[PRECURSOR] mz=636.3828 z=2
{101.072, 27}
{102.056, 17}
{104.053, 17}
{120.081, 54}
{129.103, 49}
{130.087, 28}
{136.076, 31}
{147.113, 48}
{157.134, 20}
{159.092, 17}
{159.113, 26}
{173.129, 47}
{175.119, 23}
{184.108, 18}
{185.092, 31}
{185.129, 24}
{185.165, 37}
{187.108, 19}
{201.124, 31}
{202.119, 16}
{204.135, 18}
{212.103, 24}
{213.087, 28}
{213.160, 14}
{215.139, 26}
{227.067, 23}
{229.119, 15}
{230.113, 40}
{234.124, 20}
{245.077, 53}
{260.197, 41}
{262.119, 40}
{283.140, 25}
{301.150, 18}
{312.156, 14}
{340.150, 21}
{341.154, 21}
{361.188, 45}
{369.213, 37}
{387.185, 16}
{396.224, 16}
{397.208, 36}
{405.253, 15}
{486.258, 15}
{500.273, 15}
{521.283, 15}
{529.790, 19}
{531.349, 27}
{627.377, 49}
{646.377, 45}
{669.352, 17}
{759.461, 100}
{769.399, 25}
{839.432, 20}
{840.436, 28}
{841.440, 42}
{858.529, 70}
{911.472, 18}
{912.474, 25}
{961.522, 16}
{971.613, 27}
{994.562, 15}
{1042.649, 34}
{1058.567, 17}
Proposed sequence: QTALVLDSAILK
Chance of being right: 0.99
Modified residues: none | Bond coverage: 8 of 11 | Neutral mass: 1270.751 Da
Peaks accounted for: 101.07 a1; 129.10 y1-H2O; 130.09 y1-NH3; 147.11 y1; 202.12 a2; 212.10 b2-H2O; 213.09 b2-NH3; 230.11 b2; 260.20 y2; 283.14 b3-H2O; 301.15 b3; 387.19 internal LDSA; 396.22 b4-H2O; 397.21 b4-NH3; 531.35 y5; 627.38 precursor-H2O++; 646.38 y6; 759.46 y7; 858.53 y8; 971.61 y9; 994.56 b10-H2O; 1042.65 y10

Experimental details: The sample was sourced from Actinia fragacea. SDT lysis with sonication (tissues homogenised), FASP with trypsin digestion, C18 desalting; nano-LC-MS/MS on PepMap C18 column, Q Exactive HF, positive mode, data-dependent top-15 acquisition. Conditions of this sample: extract: SDT buffer protein extract, trypsin digest. The sample was digested using trypsin. Instrument: Q Exactive HF, HCD.